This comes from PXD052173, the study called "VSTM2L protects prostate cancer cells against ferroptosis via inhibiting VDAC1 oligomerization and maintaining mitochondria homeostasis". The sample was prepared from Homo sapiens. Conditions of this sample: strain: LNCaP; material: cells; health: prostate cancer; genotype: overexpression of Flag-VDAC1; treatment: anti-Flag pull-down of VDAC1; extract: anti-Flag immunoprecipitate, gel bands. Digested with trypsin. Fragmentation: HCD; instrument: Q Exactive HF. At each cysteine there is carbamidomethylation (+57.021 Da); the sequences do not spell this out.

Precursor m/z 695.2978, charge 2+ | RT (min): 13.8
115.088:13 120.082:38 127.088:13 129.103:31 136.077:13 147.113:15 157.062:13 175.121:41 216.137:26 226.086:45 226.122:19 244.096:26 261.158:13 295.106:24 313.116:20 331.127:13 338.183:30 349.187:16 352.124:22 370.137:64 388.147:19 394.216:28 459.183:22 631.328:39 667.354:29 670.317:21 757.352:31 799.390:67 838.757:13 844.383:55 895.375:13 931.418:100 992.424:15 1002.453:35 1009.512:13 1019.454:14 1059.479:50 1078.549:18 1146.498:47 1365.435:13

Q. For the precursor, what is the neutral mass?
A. 1388.581 Da = 2 × (m/z − 1.00728).

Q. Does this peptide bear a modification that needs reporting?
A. Reportable modification: yes; formylation on the N-terminus.

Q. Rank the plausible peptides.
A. (+27.99)-QSSGASSSSFSSSR
How sure: 90%

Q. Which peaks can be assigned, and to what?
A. 120.082 = F immonium, 157.062 = b1, 175.121 = y1, 226.086 = b2-H2O, 244.096 = b2, 313.116 = b3-H2O, 331.127 = b3, 349.187 = y3, 370.137 = b4-H2O, 388.147 = b4, 459.183 = b5, 670.317 = y6, 757.352 = y7, 844.383 = y8, 931.418 = y9, 1002.453 = y10, 1059.479 = y11, 1146.498 = y12

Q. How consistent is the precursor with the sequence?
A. Since the calculated m/z is 695.2975, the error works out to +0.5 ppm.

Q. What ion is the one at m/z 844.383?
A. Peak at m/z 844.383, assigned y8: the last 8 residues (SSSFSSSR), charge 1+.

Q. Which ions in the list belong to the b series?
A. b1, b2, b3, b4 and b5.

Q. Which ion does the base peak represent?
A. Ion: y9. m/z: 931.418. Corresponds to the last 9 residues (SSSSFSSSR), charge 1+.